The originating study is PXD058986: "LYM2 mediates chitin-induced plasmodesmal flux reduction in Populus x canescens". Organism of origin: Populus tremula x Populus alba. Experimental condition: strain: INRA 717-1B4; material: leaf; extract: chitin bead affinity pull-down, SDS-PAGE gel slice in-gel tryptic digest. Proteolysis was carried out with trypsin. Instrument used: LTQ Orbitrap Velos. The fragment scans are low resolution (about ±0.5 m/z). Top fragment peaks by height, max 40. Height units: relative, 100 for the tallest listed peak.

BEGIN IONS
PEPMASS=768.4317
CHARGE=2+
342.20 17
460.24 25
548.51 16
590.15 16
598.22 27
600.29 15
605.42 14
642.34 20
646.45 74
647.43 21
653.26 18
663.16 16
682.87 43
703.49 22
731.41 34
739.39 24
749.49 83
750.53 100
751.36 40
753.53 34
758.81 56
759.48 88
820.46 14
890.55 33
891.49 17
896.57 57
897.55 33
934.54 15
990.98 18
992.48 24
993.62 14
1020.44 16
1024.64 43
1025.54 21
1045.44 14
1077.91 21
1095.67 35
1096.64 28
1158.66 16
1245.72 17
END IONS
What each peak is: 460.24: y4; 646.45: y6 +GE; 896.57: y8 +HL; 1024.64: y9 +Q; 1095.67: y10 +A; 548.51: y10^2; 598.22: y11^2 +V; 342.20: b3 +VLE; 890.55: b8; 1245.72: b12-NH3; 647.43: y6 iso1; 891.49: b8 iso1; 897.55: y8 iso1; 1025.54: y9 iso1; 1096.64: y10 iso1
Likeliest peptide: VLEVAQHLGESVVR (very strong, 99%)
Modifications: none
Formula: C67H114N20O21
Precursor mass error: +1.4 ppm
Matched intensity: 37%
Bond coverage: 6 of 13
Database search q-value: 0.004
Cleavage: one end was not made by the enzyme
Residues whose order the peaks leave open: V1-E3, H7-L8, G9-E10, S11-R14